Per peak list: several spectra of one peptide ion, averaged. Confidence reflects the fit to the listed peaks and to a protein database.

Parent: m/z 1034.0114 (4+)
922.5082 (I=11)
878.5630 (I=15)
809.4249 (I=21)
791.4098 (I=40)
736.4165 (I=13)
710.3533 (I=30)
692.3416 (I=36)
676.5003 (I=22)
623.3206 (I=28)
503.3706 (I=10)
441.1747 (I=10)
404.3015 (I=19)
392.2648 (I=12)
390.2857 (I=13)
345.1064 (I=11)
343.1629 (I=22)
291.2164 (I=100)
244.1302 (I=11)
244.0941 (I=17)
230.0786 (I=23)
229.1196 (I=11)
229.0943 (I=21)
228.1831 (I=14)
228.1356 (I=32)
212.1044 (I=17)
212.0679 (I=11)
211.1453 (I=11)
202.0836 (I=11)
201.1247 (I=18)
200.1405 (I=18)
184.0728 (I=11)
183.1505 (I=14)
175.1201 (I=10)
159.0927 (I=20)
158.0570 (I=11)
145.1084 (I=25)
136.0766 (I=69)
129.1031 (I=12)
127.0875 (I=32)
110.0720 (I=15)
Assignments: 291.2164 (y1 +K(+144.10)), 404.3015 (y2 +I), 676.5003 (y3 +K(+144.10)), 878.5630 (y5 +SD), 623.3206 (b4), 710.3533 (b5 +S), 809.4249 (b6 +V), 922.5082 (b7 +I), 692.3416 (b5-H2O), 791.4098 (b6-H2O), 200.1405 (int IN-CO), 201.1247 (int IS), 202.0836 (int ND-CO), 228.1356 (int IN), 229.1196 (int DL), 230.0786 (int ND), 343.1629 (int IND), 345.1064 (int DND), 136.0766 (imm. Y), 145.1084 (whole tag)
Peptide call: (+144.10)-VSEYSVINDNFGGYDLNLDNDLYDFDISDK(+144.10)IK(+144.10) (high)
Modified residues: an iTRAQ 4-plex tag on the N-terminus, an iTRAQ 4-plex tag on K30 and an iTRAQ 4-plex tag on K32
Monoisotopic mass: 4132.0166 Da
Backbone bonds with an ion: 8 of 31

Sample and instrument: Taxon: Plasmodium falciparum. Fragmentation was carried out by HCD.